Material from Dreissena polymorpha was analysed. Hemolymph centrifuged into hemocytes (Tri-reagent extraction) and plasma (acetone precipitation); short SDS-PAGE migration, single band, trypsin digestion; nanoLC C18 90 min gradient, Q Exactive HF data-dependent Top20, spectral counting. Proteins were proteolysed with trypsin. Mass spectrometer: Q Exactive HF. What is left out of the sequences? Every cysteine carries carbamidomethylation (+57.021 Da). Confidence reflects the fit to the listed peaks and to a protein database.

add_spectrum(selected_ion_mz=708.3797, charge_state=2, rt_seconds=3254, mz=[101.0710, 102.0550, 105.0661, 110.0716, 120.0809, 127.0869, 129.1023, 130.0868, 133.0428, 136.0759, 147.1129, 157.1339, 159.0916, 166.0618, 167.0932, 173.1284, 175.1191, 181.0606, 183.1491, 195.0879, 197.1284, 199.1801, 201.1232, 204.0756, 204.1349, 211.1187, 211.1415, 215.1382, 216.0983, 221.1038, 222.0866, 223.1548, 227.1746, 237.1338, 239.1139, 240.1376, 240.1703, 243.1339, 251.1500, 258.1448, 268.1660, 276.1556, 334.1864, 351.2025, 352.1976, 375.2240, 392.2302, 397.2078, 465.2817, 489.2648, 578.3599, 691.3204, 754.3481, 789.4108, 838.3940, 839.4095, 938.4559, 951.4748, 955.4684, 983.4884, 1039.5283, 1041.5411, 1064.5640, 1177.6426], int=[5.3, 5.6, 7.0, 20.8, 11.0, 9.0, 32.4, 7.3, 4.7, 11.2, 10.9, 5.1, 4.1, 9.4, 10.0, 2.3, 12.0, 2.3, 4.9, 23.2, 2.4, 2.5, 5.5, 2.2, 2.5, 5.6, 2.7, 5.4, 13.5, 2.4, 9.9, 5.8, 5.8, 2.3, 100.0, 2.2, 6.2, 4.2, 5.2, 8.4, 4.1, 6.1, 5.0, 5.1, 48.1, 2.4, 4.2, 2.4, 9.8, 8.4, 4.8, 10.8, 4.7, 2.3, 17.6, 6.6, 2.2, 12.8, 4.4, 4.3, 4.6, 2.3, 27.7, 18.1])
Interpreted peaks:
* 147.11 = y1
* 276.16 = y2
* 375.22 = y3
* 489.26 = y4
* 691.32 = y6
* 838.39 = y7
* 951.47 = y8
* 1064.56 = y9
* 1177.64 = y10
* 239.11 = b2
* 352.20 = b3
* 465.28 = b4
* 578.36 = b5
* 1041.54 = b9
* 129.10 = y1-H2O
* 130.09 = y1-NH3
* 258.14 = y2-H2O
* 221.10 = b2-H2O
* 334.19 = b3-H2O
* 211.12 = a2
* 199.18 = int IL-CO
* 223.15 = int HI-CO
* 227.17 = int IL
* 251.15 = int HI
* 102.06 = immonium E
* 110.07 = immonium H
* 120.08 = immonium F
Peptide candidates:
1) THILLFSDNVEK (99%)
Elemental formula: C64H102N16O20 | Precursor mass error: -0.6 ppm | Explained intensity: 65% | Organism: Dreissena polymorpha